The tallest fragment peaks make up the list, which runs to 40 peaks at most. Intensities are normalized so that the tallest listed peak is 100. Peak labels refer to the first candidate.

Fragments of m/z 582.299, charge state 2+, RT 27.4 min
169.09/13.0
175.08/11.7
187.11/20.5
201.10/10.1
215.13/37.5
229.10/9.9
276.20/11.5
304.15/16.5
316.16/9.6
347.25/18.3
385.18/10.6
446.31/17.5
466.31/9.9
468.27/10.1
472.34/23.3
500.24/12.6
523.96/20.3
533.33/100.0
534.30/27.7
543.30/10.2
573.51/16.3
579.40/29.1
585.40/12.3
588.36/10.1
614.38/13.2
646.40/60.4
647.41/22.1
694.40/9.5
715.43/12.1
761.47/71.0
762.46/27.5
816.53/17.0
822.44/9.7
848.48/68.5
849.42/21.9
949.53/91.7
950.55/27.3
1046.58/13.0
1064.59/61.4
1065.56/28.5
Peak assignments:
y1	175.08
y2	276.20
y3	347.25
y4	446.31
y5	533.33
y6	646.40
y7	761.47
y8	848.48
y9	949.53
y10	1064.59
b2	215.13
b3	316.16
y10-H2O	1046.58
y10-H2O++	523.96
b4-H2O	385.18
b5-H2O	500.24
a2	187.11
p-H2O++	573.51
y5 isotope	534.30
y6 isotope	647.41
y7 isotope	762.46
y8 isotope	849.42
y9 isotope	950.55
y10 isotope	1065.56
Sequence: VDTSDISVATR
Chance of being right: 0.99
PTMs: none
Molecular formula: C47H82N14O20
Share of listed intensity explained: 79%
Bond coverage: 10 of 10
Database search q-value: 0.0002
Precursor neutral mass: 1162.583 Da

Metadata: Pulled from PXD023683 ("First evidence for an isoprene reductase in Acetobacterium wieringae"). Sample conditions: organism: enrichment culture (Acetobacterium wieringae and Comamonas sp.); material: cells; medium: H2/bicarbonate minimal medium; treatment: no isoprene; time: 10 days. The peptides come from proteins digested with trypsin. The mass spectrometer used was Orbitrap Fusion Lumos, with HCD as the fragmentation method. Fragment masses are of low resolution, good to about 0.5 m/z.